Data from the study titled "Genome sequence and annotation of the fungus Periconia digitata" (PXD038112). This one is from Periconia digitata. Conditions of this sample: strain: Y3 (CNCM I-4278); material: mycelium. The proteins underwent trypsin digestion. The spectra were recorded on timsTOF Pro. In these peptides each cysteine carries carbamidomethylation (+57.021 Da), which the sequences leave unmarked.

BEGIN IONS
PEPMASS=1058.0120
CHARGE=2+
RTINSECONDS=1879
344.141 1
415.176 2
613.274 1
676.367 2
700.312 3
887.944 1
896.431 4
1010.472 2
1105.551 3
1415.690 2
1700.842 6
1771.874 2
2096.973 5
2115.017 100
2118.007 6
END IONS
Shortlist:
1. DLDAPTSPVNPSSASPFSPTK	highly likely
PTMs: none; Calculated monoisotopic mass: 2114.0168 Da; Matched intensity: 92%; Protein's organism: Periconia digitata
Fragment annotation:
b3+ 344.141
b4+ 415.176
b6+ 613.274
y6+ 676.367
b7+ 700.312
b9+ 896.431
b10+ 1010.472
y11+ 1105.551
y14+ 1415.690
y17+ 1700.842
y18+ 1771.874
p+ 2115.017